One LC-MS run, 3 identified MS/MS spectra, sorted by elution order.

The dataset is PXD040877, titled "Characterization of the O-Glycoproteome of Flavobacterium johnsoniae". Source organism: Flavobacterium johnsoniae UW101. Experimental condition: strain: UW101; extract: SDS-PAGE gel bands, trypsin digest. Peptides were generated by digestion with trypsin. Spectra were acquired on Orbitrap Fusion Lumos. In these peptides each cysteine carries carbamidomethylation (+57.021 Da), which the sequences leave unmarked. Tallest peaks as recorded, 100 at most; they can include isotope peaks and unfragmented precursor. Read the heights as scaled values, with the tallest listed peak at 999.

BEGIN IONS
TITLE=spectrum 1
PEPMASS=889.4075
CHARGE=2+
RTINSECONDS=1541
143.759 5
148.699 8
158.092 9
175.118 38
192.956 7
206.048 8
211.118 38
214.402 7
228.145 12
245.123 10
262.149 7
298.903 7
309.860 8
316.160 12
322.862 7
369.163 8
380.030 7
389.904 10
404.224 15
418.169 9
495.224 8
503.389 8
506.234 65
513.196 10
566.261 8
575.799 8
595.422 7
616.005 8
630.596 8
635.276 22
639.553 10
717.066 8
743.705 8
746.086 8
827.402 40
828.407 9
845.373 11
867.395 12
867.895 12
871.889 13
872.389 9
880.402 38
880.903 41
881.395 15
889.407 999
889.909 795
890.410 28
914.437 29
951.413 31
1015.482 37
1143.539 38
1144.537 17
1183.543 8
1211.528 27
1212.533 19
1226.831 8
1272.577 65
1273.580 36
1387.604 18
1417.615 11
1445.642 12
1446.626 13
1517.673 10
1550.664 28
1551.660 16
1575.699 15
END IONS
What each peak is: 175.118 -> y1 +R | 262.149 -> y2 +S | 404.224 -> y4 +AA | 827.402 -> y7 +PYY | 914.437 -> y8 +S | 1015.482 -> y9 +T | 1143.539 -> y10 +Q | 1272.577 -> y11 +E | 1387.604 -> y12 +D | 1550.664 -> y13 +Y | 228.145 -> b2 +AR | 506.234 -> b4 +YD | 635.276 -> b5 +E | 951.413 -> b8 +QTS | 1211.528 -> b10 +PY | 158.092 -> y1-NH3 | 245.123 -> y2-NH3 | 316.160 -> y3-NH3 | 845.373 -> y14-NH3^2+ | 211.118 -> b2-NH3 | 880.402 -> prec-H2O^2+ | 889.407 -> prec^2+ | 495.224 -> internal PYYA | 566.261 -> internal PYYAA | 828.407 -> y7 isotope | 880.903 -> prec-H2O^2+ isotope | 889.909 -> prec^2+ isotope | 890.410 -> prec^2+ 2nd isotope | 1144.537 -> y10 isotope | 1212.533 -> b10 isotope | 1273.580 -> y11 isotope | 1551.660 -> y13 isotope
Sequence: ARYDEQTSPYYAASR 99%
Elemental formula: C77H112N22O27
Error: -3.5 ppm
Cleavages seen: 11 of 14
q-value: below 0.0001

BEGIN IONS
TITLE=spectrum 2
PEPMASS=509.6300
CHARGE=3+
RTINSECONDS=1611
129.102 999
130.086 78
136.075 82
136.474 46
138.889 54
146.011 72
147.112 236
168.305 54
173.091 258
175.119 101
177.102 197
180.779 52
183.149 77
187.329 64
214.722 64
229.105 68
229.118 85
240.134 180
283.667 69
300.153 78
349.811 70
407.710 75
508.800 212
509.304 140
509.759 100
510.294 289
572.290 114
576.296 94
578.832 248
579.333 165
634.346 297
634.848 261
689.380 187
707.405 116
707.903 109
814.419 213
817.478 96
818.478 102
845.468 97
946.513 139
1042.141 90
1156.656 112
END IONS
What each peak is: 147.112 -> y1 +K | 576.296 -> y5 | 689.380 -> y6 +L | 817.478 -> y7 +K | 946.513 -> y8 +E | 1156.656 -> y10 +PI | 578.832 -> y10^2+ | 707.405 -> y12^2+ +KE | 634.346 -> b11^2+ | 129.102 -> y1-H2O | 130.086 -> y1-NH3 | 579.333 -> y10^2+ isotope | 634.848 -> b11^2+ isotope | 707.903 -> y12^2+ isotope | 818.478 -> y7 isotope
Sequence: IKEPIEKLDSNIK 99%
Elemental formula: C68H119N17O22
Error: -2.2 ppm
Cleavages seen: 8 of 12
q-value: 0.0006

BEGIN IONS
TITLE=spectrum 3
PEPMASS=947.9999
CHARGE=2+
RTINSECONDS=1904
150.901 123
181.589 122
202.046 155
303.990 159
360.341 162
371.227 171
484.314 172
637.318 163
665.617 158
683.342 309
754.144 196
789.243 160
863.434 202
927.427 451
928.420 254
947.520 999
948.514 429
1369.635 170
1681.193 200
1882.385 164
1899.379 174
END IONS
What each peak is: 683.342 -> y5 | 927.427 -> y7 +PM[+15.9949] | 371.227 -> b3 +IKE | 484.314 -> b4 +L | 863.434 -> y7-CH4SO
Sequence: IKELLDAGKPM[+15.9949]PEYFK 90%
Elemental formula: C88H139N19O25S
Error: -3.0 ppm
Cleavages seen: 4 of 15
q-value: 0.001